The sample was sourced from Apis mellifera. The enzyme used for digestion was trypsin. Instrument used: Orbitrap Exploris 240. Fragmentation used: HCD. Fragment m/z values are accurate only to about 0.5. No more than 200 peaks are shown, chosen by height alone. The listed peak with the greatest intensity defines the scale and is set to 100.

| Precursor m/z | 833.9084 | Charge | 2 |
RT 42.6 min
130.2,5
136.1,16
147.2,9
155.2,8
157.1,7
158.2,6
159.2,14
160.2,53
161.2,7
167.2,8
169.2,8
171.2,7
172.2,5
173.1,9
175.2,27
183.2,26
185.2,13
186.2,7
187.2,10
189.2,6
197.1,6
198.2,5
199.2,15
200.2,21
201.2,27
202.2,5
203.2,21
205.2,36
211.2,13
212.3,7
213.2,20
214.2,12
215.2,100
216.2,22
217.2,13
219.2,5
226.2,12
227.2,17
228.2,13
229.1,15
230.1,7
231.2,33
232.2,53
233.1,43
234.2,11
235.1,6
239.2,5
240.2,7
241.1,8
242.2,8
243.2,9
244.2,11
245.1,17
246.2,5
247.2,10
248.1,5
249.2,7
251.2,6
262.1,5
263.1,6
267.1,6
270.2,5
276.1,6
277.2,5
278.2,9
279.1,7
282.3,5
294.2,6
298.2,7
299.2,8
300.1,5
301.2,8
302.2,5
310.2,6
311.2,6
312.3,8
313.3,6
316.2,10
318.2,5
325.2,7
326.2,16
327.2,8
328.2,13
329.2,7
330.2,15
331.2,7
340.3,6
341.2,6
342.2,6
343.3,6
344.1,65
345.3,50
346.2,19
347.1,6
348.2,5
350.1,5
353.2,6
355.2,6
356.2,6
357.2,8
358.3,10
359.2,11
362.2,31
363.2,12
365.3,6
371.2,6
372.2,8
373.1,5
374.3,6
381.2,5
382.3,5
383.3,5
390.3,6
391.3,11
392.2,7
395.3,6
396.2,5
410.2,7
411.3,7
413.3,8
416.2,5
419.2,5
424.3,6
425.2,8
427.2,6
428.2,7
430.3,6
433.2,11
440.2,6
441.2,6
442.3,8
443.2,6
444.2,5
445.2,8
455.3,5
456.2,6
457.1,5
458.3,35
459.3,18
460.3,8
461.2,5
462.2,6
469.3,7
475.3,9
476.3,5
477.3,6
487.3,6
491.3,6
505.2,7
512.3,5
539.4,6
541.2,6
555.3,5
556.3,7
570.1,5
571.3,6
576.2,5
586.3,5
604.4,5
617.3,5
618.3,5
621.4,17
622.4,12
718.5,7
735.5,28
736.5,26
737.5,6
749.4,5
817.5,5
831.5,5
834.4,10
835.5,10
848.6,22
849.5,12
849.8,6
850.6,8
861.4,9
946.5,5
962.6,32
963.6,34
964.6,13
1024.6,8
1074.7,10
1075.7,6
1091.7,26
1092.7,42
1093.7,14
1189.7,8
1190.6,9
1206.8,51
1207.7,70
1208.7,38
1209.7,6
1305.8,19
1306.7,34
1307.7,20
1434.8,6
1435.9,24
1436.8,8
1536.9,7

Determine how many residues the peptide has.
14 residues.

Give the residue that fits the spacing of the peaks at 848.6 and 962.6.
Spacing 114.0 -> asparagine (N), residue mass 114.0.

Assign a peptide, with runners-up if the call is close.
MTEVDENLNYLLGR
Probability: 0.99

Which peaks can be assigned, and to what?
175.2 is y1; 232.2 is y2; 458.3 is y4; 621.4 is y5; 735.5 is y6; 848.6 is y7; 962.6 is y8; 1091.7 is y9; 1206.8 is y10; 1305.8 is y11; 1434.8 is y12; 362.2 is b3; 576.2 is b5; 1435.9 is b12; 157.1 is y1-H2O; 328.2 is y3-NH3; 831.5 is y7-NH3; 215.2 is b2-H2O; 344.1 is b3-H2O; 205.2 is a2; 433.2 is a4; 136.1 is immonium Y; 849.5 is y7 iso1; 1436.8 is b12 iso1